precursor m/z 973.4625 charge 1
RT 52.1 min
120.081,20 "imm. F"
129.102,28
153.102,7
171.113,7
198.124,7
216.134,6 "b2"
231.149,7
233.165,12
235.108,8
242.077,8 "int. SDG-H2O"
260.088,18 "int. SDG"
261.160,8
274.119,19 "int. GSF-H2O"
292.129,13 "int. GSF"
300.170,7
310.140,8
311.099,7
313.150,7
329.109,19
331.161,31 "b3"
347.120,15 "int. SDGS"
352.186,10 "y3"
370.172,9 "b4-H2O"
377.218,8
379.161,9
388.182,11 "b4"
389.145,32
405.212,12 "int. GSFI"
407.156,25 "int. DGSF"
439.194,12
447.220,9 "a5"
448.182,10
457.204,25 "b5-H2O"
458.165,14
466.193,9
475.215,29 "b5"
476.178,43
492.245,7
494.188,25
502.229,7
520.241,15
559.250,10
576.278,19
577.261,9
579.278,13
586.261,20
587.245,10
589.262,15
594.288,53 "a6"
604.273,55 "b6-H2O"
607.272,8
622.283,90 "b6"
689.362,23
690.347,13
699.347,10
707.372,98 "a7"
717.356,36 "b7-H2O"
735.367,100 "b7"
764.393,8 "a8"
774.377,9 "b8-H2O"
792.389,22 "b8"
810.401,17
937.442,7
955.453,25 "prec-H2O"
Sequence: KSDGSFIGY
Confidence: very high, 99%
PTMs: none; Mass error: -0.0 ppm; Share of listed intensity explained: 60%; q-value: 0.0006

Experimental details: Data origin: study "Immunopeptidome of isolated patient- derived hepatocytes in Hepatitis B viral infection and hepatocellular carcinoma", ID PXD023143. The origin of the sample is Homo sapiens. Keep in mind that nobody digested this sample with a protease before measuring it. Instrument = Orbitrap Fusion Lumos; fragmentation = HCD.